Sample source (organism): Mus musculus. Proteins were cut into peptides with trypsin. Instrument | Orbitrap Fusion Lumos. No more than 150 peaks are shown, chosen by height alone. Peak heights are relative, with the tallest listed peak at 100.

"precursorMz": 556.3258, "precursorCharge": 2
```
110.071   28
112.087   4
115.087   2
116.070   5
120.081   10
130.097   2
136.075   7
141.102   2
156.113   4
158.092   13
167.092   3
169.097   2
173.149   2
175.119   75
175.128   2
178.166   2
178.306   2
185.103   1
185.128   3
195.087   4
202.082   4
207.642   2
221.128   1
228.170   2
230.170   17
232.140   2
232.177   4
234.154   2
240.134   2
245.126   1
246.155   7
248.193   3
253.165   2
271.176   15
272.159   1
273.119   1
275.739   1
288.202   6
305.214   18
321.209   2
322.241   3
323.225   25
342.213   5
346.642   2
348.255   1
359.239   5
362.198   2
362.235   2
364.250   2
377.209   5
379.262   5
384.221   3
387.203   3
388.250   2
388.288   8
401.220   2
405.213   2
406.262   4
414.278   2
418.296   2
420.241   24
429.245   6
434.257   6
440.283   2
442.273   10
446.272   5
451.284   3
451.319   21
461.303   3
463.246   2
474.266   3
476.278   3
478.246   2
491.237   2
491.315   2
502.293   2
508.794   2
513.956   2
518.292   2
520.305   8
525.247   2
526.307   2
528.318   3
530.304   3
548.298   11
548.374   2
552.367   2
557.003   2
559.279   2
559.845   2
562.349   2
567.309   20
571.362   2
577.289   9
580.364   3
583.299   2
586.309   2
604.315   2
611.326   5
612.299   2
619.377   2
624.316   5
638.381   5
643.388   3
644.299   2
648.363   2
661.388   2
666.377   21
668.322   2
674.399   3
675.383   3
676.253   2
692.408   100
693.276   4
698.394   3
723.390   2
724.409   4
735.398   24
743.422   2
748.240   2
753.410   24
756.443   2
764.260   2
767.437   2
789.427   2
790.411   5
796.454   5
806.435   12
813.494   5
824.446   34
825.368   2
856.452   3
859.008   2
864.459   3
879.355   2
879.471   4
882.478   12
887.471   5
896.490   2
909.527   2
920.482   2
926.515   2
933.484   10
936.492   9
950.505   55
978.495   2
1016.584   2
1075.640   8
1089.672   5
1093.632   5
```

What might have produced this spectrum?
{"[+304.2071]-DFVSALR": "firm"}

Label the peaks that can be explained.
175.119 y1, 288.202 y2, 359.239 y3, 446.272 y4, 692.408 y6, 420.241 b1, 567.309 b2, 666.377 b3, 753.410 b4, 824.446 b5, 158.092 y1-NH3, 271.176 y2-NH3, 342.213 y3-NH3, 429.245 y4-NH3, 528.318 y5-NH3, 674.399 y6-H2O, 675.383 y6-NH3, 648.363 b3-H2O, 735.398 b4-H2O, 806.435 b5-H2O, 638.381 a3, 796.454 a5, 185.128 int(AL), 272.159 int(SAL), 405.213 int(FVSA), 112.087 R-NH3 immonium, 120.081 F immonium, 305.214 cleaved tag

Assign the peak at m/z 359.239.
At m/z 359.239 the ion is y3, which denotes the last 3 residues (ALR), charge 1+.